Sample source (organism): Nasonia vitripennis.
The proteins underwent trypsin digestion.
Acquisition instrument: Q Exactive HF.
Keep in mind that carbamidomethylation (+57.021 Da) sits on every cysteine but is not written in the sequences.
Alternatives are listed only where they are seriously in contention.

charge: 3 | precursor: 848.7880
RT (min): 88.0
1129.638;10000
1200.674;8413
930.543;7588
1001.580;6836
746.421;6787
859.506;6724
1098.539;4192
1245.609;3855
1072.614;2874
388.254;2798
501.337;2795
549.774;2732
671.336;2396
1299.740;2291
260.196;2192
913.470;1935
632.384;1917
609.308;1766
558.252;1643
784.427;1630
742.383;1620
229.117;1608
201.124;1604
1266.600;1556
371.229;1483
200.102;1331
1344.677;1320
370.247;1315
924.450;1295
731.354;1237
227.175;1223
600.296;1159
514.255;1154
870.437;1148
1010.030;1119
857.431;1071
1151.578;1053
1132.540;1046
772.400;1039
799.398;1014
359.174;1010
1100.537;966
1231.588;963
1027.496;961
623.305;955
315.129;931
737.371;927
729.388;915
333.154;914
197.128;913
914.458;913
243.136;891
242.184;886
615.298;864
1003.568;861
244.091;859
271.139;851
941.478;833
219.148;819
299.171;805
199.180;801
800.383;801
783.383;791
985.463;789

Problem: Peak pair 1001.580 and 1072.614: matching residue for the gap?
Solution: Difference 71.034, in line with alanine (A) (residue mass 71.037).

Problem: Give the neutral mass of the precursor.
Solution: Evaluating 3 × (m/z − 1.00728) gives 2543.342 Da.

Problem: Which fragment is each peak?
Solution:
200.102  int(AGA)
242.184  b2
244.091  int(EN)
260.196  y2
271.139  int(AGAA)
299.171  int(ALN)
315.129  int(ENA)
333.154  int(NAF)
359.174  int(LNM)
371.229  y3-NH3
388.254  y3
501.337  y4
514.255  b9 2+
549.774  b10 2+
600.296  b5
623.305  b11 2+
632.384  y5
671.336  b6
729.388  y6-NH3
746.421  y6
799.398  b16-NH3 2+
859.506  y7
913.470  b8
930.543  y8
1001.580  y9
1027.496  b9
1072.614  y10
1098.539  b10
1129.638  y11
1200.674  y12
1245.609  b11
1299.740  y13
1344.677  b12

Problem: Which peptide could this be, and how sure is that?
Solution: IKNDEALENAFVAGAAALNMLQLK
Estimated probability: 0.99

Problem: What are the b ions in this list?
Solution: b2, b5, b6, b8, b9, b10, b11 and b12.

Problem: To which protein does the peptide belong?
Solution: phosphoserine transaminase (100116064, A0A7M7LLB6), residues 306 to 329.